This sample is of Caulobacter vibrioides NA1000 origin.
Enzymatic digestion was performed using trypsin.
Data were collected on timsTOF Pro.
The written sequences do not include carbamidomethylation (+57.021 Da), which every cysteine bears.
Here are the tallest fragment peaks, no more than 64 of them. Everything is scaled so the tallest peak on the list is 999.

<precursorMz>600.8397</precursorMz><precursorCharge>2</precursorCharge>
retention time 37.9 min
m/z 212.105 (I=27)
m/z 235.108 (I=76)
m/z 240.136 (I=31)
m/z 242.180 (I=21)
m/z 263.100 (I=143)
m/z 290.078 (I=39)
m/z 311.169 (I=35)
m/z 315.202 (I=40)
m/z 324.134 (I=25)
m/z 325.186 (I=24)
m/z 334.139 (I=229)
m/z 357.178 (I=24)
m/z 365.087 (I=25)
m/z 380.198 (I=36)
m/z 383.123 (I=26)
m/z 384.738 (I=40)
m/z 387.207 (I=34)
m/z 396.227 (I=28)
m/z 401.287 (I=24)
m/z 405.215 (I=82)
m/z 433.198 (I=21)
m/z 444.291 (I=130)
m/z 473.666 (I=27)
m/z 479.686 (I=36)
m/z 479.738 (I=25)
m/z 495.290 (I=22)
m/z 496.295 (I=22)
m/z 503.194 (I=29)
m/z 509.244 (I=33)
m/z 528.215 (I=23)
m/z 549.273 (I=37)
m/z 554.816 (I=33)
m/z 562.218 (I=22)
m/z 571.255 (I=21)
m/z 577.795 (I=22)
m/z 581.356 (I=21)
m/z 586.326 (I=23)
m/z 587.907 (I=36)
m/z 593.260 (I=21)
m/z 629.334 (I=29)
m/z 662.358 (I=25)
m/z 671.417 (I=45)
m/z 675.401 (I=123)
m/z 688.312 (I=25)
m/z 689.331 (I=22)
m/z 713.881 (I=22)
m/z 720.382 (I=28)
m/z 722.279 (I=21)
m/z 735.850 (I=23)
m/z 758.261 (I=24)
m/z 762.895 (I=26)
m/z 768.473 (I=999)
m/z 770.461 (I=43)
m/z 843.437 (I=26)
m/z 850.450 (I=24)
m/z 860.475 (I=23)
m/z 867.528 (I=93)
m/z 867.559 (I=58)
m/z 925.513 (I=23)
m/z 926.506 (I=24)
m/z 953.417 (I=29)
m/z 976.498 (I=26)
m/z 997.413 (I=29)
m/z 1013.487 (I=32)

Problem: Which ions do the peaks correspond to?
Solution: y4 = 444.291, y6 +NI = 671.417, y7 +P = 768.473, y7²⁺ = 384.738, y8 +V = 867.528, b2 +FD = 263.100, b3 +A = 334.139, a2 = 235.108, int VPN = 311.169, int PNI = 325.186, int PNIAV = 495.290

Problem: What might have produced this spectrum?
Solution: FDAVPNIAVVR, probability 0.99

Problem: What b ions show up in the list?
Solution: b2 and b3.

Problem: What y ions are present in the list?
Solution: y4, y6, y7 and y8.

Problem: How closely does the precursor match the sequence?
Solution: The expected m/z is 600.8404, making the error -1.2 ppm.